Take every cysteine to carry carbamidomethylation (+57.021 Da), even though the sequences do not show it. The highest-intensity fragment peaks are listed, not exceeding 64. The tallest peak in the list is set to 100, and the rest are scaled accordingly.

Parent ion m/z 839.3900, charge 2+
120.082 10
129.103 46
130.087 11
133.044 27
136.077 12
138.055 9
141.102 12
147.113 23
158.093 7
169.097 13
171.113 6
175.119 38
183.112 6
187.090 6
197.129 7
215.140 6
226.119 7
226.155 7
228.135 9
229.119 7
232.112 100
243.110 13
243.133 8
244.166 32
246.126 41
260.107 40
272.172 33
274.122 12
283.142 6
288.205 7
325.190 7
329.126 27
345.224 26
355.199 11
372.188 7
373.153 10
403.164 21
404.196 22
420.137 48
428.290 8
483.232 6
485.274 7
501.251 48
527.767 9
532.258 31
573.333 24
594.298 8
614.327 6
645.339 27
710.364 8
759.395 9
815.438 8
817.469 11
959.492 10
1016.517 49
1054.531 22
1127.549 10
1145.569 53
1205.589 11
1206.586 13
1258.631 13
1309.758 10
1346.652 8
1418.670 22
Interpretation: CVCLEGGSGIICQPK (confidence 0.99)
Mods: only the fixed ones
Elemental formula: C68H116N20O23S3
Error: -1.8 ppm
Explained intensity: 57%
Bond coverage: 10 of 14
From protein: Mucin-2 (MUC2, Q02817)
Protein positions: 4948-4962
Taxon: Homo sapiens
Measured neutral mass: 1676.765 Da
Order not shown by the fragments: C1-V2, G7-S8, G9-I10, C12-Q13
Identified fragments:
129.103: y1-H2O
130.087: y1-NH3
133.044: a1
147.113: y1
171.113: internal-GI
215.140: internal-LE-CO
226.119: internal-QP
226.155: y2-H2O
232.112: a2
243.133: internal-LE
244.166: y2
246.126: internal-CL-CO
260.107: b2
274.122: internal-CL
355.199: y3-NH3
403.164: internal-CLE
420.137: b3
532.258: y4
645.339: y5
815.438: y7
959.492: y9
1016.517: y10
1127.549: y11-H2O
1145.569: y11
1258.631: y12
1418.670: y13

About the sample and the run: The sample comes from Homo sapiens. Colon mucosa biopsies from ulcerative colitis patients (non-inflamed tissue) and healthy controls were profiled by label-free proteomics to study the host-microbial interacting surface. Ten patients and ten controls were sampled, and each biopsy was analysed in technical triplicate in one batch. Recorded for this sample: material: colon mucosa biopsy (sigmoid); clinical group: healthy control; method: nanoLC C18, Q Exactive Plus, positive DDA, label-free. Fragmentation by HCD.